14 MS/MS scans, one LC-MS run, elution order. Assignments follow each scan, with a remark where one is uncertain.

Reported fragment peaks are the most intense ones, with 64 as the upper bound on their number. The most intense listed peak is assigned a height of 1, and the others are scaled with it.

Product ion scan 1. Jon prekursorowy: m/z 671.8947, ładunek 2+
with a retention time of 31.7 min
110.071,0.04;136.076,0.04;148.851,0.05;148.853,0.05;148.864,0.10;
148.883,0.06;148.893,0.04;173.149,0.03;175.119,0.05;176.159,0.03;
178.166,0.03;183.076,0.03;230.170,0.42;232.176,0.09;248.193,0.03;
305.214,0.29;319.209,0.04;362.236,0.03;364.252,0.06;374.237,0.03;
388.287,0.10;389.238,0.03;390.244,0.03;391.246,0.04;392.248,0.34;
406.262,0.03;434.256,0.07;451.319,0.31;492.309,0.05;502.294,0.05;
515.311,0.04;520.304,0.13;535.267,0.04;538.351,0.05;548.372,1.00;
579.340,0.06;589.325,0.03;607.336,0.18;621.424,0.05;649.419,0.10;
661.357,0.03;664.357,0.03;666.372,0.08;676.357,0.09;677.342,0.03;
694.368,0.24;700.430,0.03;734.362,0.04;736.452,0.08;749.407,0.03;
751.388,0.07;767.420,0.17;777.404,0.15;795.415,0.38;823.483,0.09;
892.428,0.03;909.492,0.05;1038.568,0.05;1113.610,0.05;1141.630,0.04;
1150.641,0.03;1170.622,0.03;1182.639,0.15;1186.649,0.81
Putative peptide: [+304.2071]-SQSSTPK[+304.2071] - confident, 99%
Intensity explained: 55%
Bond coverage: 6 of 6
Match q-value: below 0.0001
Protein: Probable phospholipid-transporting ATPase IIB (Atp9b, P98195)
Taxon: Mus musculus
Peak assignments: 451.32 (y1), 548.37 (y2), 649.42 (y3), 736.45 (y4), 823.48 (y5), 392.25 (b1), 520.30 (b2), 607.34 (b3), 694.37 (b4), 795.42 (b5), 502.29 (b2-18), 589.33 (b3-18), 676.36 (b4-18), 677.34 (b4-17), 777.40 (b5-18), 364.25 (a1), 492.31 (a2), 579.34 (a3), 666.37 (a4), 767.42 (a5), 305.21 (intact tag)

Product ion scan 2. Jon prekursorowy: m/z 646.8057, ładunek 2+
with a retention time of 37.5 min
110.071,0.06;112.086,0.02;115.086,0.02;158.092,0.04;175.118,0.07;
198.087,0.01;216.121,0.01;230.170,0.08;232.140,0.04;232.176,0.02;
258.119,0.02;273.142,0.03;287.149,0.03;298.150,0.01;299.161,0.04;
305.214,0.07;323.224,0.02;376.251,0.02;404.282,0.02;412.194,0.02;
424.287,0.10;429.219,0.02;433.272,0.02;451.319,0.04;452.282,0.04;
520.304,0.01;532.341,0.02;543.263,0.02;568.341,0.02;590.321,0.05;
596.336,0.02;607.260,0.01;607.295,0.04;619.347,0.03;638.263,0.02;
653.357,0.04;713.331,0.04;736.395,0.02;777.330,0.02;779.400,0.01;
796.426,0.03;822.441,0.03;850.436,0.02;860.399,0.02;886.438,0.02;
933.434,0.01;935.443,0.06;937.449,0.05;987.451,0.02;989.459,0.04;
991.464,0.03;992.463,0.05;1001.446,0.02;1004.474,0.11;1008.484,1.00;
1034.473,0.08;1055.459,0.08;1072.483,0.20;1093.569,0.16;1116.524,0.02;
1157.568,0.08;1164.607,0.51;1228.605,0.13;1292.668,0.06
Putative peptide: [+304.2071]-FGSGM[+15.9949]NM[+15.9949]GR - fairly confident, 90%
Intensity explained: 13%
Bond coverage: 5 of 8
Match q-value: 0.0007
Protein: Heterogeneous nuclear ribonucleoprotein M (Hnrnpm, Q9D0E1)
Taxon: Mus musculus
Peak assignments: 175.12 (y1), 232.14 (y2), 452.28 (b1), 596.34 (b3), 653.36 (b4), 158.09 (y1-17), 429.22 (y4-64), 777.33 (y8-64), 736.40 (b5-64), 850.44 (b6-64), 424.29 (a1), 568.34 (a3), 112.09 (R-17 immonium), 305.21 (intact tag)

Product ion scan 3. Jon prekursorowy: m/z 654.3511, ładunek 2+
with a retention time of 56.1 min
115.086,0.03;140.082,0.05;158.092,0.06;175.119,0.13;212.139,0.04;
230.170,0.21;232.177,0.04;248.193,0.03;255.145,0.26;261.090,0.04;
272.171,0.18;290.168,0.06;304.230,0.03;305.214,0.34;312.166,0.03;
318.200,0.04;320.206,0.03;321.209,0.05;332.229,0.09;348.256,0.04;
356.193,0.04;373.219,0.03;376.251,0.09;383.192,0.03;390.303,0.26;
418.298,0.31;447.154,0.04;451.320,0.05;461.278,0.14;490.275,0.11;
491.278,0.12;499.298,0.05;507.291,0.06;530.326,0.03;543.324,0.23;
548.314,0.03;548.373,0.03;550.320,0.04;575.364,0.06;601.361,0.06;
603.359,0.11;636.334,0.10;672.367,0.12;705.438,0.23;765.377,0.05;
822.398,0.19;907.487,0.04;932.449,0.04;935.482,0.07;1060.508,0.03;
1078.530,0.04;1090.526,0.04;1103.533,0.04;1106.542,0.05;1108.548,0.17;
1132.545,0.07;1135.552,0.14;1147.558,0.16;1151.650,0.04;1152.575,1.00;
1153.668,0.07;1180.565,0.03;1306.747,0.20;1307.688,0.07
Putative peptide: [+304.2071]-AMEEGLTPR - confident, 99%
Intensity explained: 33%
Bond coverage: 8 of 8
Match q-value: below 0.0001
Protein: Methionine--tRNA ligase, cytoplasmic (Mars1, Q68FL6)
Taxon: Mus musculus
Peak assignments: 175.12 (y1), 272.17 (y2), 373.22 (y3), 543.32 (y5), 672.37 (y6), 932.45 (y8), 376.25 (b1), 507.29 (b2), 636.33 (b3), 765.38 (b4), 822.40 (b5), 935.48 (b6), 158.09 (y1-17), 255.15 (y2-17), 356.19 (y3-17), 348.26 (a1), 907.49 (a6), 1307.69 (precursor), 447.15 (int(MEEG)), 305.21 (intact tag)

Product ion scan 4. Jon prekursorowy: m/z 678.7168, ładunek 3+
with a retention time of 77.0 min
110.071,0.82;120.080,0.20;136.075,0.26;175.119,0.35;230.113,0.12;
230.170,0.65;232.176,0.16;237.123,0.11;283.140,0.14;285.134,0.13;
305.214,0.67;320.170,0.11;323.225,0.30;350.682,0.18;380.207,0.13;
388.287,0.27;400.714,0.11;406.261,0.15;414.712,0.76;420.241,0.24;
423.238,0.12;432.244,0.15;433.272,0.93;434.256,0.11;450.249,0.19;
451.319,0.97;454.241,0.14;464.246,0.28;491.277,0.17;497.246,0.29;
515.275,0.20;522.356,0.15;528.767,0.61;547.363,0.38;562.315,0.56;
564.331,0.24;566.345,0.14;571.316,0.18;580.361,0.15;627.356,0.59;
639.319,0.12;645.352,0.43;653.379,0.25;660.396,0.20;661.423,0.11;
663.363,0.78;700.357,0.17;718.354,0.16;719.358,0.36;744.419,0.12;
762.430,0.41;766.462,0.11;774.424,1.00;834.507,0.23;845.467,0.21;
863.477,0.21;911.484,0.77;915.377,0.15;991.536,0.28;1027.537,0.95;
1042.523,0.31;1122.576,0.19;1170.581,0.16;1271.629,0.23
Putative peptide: [+304.2071]-EHEQVEVLLSDK[+304.2071] - confident, 99%
Intensity explained: 27%
Bond coverage: 10 of 11
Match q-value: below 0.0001
Protein: ER degradation-enhancing alpha-mannosidase-like protein 3 (Edem3, Q2HXL6)
Taxon: Mus musculus
Peak assignments: 451.32 (y1), 566.35 (y2), 653.38 (y3), 766.46 (y4), 434.26 (b1), 571.32 (b2), 700.36 (b3), 350.68 (b3^2), 414.71 (b4^2), 464.25 (b5^2), 528.77 (b6^2), 406.26 (a1), 110.07 (H immonium), 305.21 (intact tag)

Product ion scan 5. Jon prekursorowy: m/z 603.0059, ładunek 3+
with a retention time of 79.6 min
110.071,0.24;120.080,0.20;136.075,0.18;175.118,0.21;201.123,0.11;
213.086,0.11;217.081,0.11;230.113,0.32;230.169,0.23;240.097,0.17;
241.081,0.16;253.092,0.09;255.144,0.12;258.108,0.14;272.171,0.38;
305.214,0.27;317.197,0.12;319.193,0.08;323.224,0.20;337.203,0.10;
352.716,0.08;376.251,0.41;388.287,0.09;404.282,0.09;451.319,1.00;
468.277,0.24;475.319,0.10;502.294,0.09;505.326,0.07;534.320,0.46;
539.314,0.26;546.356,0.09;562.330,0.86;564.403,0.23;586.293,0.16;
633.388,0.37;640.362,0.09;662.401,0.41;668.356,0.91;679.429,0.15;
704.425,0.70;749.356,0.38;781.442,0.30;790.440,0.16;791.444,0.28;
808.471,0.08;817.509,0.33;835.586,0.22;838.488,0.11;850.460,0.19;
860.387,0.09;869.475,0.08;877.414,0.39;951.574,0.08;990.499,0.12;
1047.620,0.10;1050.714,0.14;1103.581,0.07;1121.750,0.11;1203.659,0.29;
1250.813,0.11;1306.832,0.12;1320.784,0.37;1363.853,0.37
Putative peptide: [+304.2071]-TQVALIQYANEPR - confident, 99%
Intensity explained: 28%
Bond coverage: 9 of 12
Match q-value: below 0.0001
Protein: Integrin alpha-2 (Itga2, Q62469)
Taxon: Mus musculus
Peak assignments: 175.12 (y1), 272.17 (y2), 586.29 (y5), 749.36 (y6), 877.41 (y7), 990.50 (y8), 1103.58 (y9), 534.32 (b2), 633.39 (b3), 704.43 (b4), 817.51 (b5), 255.14 (y2-17), 860.39 (y7-17), 136.08 (Y immonium), 305.21 (intact tag)

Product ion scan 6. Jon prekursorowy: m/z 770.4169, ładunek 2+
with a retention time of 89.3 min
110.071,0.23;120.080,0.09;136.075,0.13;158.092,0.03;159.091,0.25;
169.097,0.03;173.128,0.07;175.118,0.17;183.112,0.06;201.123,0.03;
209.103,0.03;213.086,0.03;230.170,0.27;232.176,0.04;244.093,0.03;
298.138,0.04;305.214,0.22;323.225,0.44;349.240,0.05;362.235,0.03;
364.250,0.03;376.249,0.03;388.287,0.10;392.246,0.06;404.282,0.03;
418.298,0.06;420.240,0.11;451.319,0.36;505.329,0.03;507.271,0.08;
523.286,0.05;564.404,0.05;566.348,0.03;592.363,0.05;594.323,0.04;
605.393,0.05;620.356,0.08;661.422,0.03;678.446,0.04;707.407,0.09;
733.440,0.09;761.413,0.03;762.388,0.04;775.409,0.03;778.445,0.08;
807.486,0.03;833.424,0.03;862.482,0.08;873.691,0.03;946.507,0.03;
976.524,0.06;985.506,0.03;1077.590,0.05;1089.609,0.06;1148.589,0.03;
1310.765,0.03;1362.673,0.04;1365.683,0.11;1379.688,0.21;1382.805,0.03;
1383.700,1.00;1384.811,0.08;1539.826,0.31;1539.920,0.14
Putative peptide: [+304.2071]-SMALAWASSGVR - confident, 99%
Intensity explained: 24%
Bond coverage: 6 of 11
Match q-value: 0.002
Protein: Peroxisomal trans-2-enoyl-CoA reductase (Pecr, Q99MZ7)
Taxon: Mus musculus
Peak assignments: 175.12 (y1), 762.39 (y7), 833.42 (y8), 946.51 (y9), 1148.59 (y11), 392.25 (b1), 523.29 (b2), 594.32 (b3), 707.41 (b4), 778.45 (b5), 158.09 (y1-17), 364.25 (a1), 761.41 (precursor-18^2), 1539.83 (precursor), 159.09 (W immonium), 305.21 (intact tag)
Further peaks fit a co-eluting peptide: [+304.2071]-DSLIENLK[+304.2071] (2+, m/z 770.47): 451.32 (y1), 507.27 (b2), 564.40 (y2), 620.36 (b3), 678.45 (y3), 733.44 (b4), 807.49 (y4), 862.48 (b5), 976.52 (b6), 1089.61 (b7)

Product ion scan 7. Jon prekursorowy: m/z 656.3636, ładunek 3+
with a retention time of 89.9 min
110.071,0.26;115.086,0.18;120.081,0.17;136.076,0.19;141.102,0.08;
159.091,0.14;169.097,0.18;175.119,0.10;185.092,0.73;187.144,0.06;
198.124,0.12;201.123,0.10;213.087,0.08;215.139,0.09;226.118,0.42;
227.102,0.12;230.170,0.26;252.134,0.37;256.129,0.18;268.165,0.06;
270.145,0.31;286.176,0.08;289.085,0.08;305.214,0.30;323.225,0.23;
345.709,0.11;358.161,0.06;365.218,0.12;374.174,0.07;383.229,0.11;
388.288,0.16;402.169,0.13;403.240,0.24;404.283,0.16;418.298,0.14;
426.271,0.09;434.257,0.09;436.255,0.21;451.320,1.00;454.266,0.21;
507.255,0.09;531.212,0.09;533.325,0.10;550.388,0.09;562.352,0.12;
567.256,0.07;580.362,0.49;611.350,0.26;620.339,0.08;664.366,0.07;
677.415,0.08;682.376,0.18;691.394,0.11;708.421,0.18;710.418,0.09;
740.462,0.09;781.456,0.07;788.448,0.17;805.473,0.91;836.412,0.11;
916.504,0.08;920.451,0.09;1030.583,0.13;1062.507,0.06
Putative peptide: [+42.0106]-AAAPATLALDPQPQEK[+304.2071] - fairly confident, 90%
Intensity explained: 52%
Bond coverage: 7 of 15
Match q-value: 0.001
Protein: Rab GTPase-binding effector protein 2 (Rabep2, Q91WG2)
Taxon: Mus musculus
Peak assignments: 451.32 (y1), 580.36 (y2), 708.42 (y3), 805.47 (y4), 403.24 (y4^2), 1030.58 (y6), 185.09 (b2), 256.13 (b3), 562.35 (y2-18), 691.39 (y3-17), 345.71 (y3-18^2), 788.45 (y4-17), 916.50 (y5-17), 507.26 (b6-18), 620.34 (b7-18), 252.13 (int(PAT-18)), 268.17 (int(ATL-18)), 270.15 (int(PAT)), 286.18 (int(ATL)), 383.23 (int(PATL)), 454.27 (int(PATLA)), 305.21 (intact tag)

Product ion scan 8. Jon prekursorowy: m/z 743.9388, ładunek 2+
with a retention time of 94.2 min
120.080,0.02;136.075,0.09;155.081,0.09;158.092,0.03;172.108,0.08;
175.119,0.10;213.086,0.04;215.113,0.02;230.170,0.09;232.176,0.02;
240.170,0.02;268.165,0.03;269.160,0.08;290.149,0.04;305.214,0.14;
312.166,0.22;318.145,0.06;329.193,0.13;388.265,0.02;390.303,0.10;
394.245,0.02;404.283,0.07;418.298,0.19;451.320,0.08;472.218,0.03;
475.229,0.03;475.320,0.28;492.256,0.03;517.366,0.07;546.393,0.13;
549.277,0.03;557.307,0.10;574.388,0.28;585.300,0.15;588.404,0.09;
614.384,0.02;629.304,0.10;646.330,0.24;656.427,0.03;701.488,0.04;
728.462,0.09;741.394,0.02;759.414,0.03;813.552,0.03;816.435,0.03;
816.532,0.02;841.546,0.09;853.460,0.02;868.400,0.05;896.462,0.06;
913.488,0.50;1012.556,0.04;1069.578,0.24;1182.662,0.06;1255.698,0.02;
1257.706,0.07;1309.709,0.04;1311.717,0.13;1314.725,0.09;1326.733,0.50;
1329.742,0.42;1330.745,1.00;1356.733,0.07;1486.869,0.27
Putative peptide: [+304.2071]-LGVPGLPGYPGR - confident, 99%
Intensity explained: 53%
Bond coverage: 10 of 11
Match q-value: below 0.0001
Peak assignments: 175.12 (y1), 329.19 (y3), 492.26 (y4), 549.28 (y5), 646.33 (y6), 759.41 (y7), 816.44 (y8), 913.49 (y9), 1012.56 (y10), 1069.58 (y11), 418.30 (b1), 475.32 (b2), 574.39 (b3), 728.46 (b5), 841.55 (b6), 158.09 (y1-17), 215.11 (y2-17), 312.17 (y3-17), 475.23 (y4-17), 629.30 (y6-17), 896.46 (y9-17), 390.30 (a1), 546.39 (a3), 813.55 (a6), 1486.87 (precursor), 155.08 (int(PG)), 268.17 (int(PGL)), 318.15 (int(PGY)), 472.22 (int(PGYPG)), 585.30 (int(PGLPGY)), 136.08 (Y immonium), 305.21 (intact tag)

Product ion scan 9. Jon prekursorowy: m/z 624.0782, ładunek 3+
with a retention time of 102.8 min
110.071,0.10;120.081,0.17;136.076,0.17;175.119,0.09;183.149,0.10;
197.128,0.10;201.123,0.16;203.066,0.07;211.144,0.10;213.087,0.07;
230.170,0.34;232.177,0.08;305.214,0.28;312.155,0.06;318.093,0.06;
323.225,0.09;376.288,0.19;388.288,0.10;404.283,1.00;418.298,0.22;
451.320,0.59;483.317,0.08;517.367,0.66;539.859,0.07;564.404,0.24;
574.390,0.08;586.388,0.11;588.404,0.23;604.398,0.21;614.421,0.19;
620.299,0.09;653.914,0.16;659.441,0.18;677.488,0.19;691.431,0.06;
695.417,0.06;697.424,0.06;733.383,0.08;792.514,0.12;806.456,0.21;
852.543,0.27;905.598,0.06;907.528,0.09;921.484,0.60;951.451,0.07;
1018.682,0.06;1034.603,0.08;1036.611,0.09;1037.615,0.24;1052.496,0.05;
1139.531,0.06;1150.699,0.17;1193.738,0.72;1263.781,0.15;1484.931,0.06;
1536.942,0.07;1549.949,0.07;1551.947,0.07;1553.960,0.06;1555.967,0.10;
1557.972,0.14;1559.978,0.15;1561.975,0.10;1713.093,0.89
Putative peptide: [+304.2071]-K[+304.2071]DLLDLIK[+304.2071] - leaning, 70% / [+304.2071]-K[+304.2071]DLLDIIK[+304.2071] - doubtful, 30%
Leucine and isoleucine cannot be told apart here.
Peak assignments (first sequence): 451.32 (y1), 564.40 (y2), 677.49 (y3), 792.51 (y4), 905.60 (y5), 1018.68 (y6), 852.54 (b2), 483.32 (b3^2), 539.86 (b4^2), 1193.74 (b5), 653.91 (b6^2), 305.21 (intact tag)

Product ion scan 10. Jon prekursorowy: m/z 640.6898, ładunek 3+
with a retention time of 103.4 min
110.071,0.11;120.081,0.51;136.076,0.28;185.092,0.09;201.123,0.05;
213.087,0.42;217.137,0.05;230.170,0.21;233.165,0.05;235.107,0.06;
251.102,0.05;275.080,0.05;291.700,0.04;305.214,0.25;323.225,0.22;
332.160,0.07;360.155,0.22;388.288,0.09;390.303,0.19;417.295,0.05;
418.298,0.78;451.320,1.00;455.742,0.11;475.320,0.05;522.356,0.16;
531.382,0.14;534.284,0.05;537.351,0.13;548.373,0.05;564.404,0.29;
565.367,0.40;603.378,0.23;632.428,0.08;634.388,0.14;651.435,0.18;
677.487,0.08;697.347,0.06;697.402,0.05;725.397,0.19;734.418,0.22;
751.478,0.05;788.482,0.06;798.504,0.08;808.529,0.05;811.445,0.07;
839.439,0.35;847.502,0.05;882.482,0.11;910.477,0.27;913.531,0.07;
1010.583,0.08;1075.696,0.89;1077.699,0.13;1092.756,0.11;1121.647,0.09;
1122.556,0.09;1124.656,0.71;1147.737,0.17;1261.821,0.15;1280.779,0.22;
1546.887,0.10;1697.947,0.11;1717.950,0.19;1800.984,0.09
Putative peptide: [+304.2071]-IFC[+57.0215]NAPDFISK[+304.2071] - fairly confident, 95% / [+304.2071]-IFC[+57.0215]NAPDFSIK[+304.2071] - doubtful, 5%
Two adjacent residues could be the other way round.
Intensity explained: 42%
Bond coverage: 9 of 10
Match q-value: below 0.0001
Protein: BTB/POZ domain-containing protein KCTD4 (Kctd4, Q9D7X1)
Taxon: Mus musculus
Peak assignments (first sequence): 451.32 (y1), 651.44 (y3), 798.50 (y4), 913.53 (y5), 1010.58 (y6), 418.30 (b1), 565.37 (b2), 725.40 (b3), 839.44 (b4), 910.48 (b5), 1122.56 (b7), 390.30 (a1), 697.40 (a3), 811.45 (a4), 882.48 (a5), 360.16 (int(PDF)), 120.08 (F immonium), 305.21 (intact tag)

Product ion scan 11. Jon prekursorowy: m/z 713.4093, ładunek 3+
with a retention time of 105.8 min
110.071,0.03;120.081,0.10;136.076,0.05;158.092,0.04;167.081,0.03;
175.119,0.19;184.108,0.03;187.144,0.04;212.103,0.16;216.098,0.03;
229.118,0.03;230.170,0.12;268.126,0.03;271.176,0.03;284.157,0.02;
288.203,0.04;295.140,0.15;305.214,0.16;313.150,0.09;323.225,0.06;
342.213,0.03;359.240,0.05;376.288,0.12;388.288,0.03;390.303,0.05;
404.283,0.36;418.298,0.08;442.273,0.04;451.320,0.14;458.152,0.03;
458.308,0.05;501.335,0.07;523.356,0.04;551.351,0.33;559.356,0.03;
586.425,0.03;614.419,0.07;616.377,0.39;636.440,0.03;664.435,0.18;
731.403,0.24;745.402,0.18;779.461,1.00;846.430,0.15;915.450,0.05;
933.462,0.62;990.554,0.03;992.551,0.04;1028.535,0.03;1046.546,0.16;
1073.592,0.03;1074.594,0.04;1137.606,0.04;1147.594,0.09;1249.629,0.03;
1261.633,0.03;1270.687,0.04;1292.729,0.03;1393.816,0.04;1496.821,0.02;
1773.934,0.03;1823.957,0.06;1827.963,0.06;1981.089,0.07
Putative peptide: [+304.2071]-VVLDDK[+304.2071]DYFLFR - fairly confident, 85% / [+304.2071]-VVLDDK[+304.2071]DYFFLR - doubtful, 5%
Two adjacent residues could be the other way round.
Intensity explained: 19%
Bond coverage: 4 of 11
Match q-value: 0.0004
Peak assignments (first sequence): 175.12 (y1), 745.40 (y5), 1292.73 (y7), 404.28 (b1), 1393.82 (b7), 158.09 (y1-17), 376.29 (a1), 120.08 (F immonium), 136.08 (Y immonium), 305.21 (intact tag)
Further peaks fit a co-eluting peptide: [+304.2071]-VFLDPNTLSDDGTVALR (3+, m/z 713.05): 288.20 (y2), 359.24 (y3), 458.31 (y4), 551.35 (b2), 559.36 (y5), 616.38 (y6), 664.44 (b3), 731.40 (y7), 779.46 (b4), 846.43 (y8), 933.46 (y9), 990.55 (b6), 1046.55 (y10), 1147.59 (y11), 1261.63 (y12)

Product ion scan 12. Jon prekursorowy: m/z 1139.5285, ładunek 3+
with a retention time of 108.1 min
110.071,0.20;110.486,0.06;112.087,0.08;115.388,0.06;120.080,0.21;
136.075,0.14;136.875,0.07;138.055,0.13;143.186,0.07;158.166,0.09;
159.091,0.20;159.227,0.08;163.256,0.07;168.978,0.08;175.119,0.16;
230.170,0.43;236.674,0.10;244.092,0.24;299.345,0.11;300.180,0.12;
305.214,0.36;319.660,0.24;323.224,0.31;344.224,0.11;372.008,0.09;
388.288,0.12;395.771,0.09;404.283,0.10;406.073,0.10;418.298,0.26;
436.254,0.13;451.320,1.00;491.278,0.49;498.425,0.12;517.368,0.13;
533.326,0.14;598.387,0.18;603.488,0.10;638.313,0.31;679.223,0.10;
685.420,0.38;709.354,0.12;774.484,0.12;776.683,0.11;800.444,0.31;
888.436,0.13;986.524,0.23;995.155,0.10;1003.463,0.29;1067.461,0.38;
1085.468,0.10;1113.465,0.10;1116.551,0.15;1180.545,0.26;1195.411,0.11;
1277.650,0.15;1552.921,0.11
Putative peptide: [+304.2071]-ADM[+15.9949]ANEDLLSDGTNENESGFWDSFK[+304.2071] - fairly confident, 90%
Intensity explained: 52%
Bond coverage: 11 of 24
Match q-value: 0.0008
Protein: UDP-glucose:glycoprotein glucosyltransferase 1 (Uggt1, Q6P5E4)
Taxon: Mus musculus
Peak assignments: 451.32 (y1), 598.39 (y2), 685.42 (y3), 800.44 (y4), 986.52 (y5), 1277.65 (y8), 491.28 (b2), 638.31 (b3), 709.35 (b4), 1067.46 (b7), 1180.55 (b8), 888.44 (b6-64), 1003.46 (b7-64), 1116.55 (b8-64), 244.09 (int(NE)), 120.08 (F immonium), 159.09 (W immonium), 305.21 (intact tag)

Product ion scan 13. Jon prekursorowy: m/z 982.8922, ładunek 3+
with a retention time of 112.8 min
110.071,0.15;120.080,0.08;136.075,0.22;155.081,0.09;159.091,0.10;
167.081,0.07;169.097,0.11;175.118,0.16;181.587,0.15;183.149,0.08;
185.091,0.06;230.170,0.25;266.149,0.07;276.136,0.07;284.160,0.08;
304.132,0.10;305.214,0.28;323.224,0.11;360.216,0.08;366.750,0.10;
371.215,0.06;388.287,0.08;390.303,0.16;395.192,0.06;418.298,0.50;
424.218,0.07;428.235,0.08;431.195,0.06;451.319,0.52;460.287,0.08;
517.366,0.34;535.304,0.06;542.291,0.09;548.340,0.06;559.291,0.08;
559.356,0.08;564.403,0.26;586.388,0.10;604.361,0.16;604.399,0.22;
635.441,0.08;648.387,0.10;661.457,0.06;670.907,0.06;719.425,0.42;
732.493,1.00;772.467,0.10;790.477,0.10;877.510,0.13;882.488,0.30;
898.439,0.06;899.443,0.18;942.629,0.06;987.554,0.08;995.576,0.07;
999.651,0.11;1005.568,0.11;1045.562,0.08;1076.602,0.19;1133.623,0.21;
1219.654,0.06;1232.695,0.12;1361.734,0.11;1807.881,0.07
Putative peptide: [+304.2071]-IVSWSQAGVEPSVM[+15.9949]GVGPIPAIK[+304.2071] - confident, 99%
Intensity explained: 60%
Bond coverage: 16 of 22
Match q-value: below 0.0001
Peak assignments: 451.32 (y1), 564.40 (y2), 635.44 (y3), 732.49 (y4), 366.75 (y4^2), 942.63 (y6), 999.65 (y7), 418.30 (b1), 517.37 (b2), 604.40 (b3), 790.48 (b4), 877.51 (b5), 1005.57 (b6), 1076.60 (b7), 1133.62 (b8), 1232.70 (b9), 1361.73 (b10), 586.39 (b3-18), 772.47 (b4-18), 987.55 (b6-18), 390.30 (a1), 155.08 (int(GP)), 167.08 (int(PS-18)), 169.10 (int(PA)), 185.09 (int(PS)), 266.15 (int(PSV-18)), 284.16 (int(PSV)), 304.13 (int(VM[+15.9949]G)), 431.20 (int(PSVM[+15.9949])), 159.09 (W immonium), 305.21 (intact tag)

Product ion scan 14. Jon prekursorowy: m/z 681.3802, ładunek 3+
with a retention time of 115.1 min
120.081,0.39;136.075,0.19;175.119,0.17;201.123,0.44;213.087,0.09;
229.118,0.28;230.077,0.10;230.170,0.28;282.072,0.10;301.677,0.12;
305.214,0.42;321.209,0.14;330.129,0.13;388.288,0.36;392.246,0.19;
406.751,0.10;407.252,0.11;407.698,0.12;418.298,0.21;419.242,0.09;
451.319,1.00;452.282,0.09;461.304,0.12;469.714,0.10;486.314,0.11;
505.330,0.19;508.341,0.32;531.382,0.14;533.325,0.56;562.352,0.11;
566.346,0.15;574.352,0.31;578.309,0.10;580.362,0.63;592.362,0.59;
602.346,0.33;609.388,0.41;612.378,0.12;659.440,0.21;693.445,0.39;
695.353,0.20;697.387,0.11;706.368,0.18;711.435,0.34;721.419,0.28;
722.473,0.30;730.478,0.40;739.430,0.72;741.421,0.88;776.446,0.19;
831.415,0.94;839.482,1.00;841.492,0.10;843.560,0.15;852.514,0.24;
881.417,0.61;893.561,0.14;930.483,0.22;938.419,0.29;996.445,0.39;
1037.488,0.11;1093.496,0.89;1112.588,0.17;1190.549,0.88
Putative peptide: [+304.2071]-LLQAIVDQC[+57.0215]MDK[+304.2071] - fairly confident, 90%
Intensity explained: 14%
Bond coverage: 8 of 11
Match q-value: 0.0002
Protein: Serine palmitoyltransferase 1 (Sptlc1, O35704)
Taxon: Mus musculus
Peak assignments: 451.32 (y1), 566.35 (y2), 697.39 (y3), 418.30 (b1), 531.38 (b2), 659.44 (b3), 730.48 (b4), 843.56 (b5), 305.21 (intact tag)
Further peaks fit a co-eluting peptide: [+304.2071]-SISFIPPDGEFELMR (3+, m/z 681.36): 175.12 (y1), 419.24 (y3), 505.33 (b2), 592.36 (b3), 695.35 (y5), 739.43 (b4), 852.51 (b5), 881.42 (y7), 996.45 (y8), 1093.50 (y9), 1190.55 (y10)

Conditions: The sample is from Mus musculus. Sample details: material: chondrocytes; extract: total protein (unenriched); fraction: 05. Enzyme used for proteolysis: trypsin. The instrument in this experiment was Orbitrap Fusion Lumos.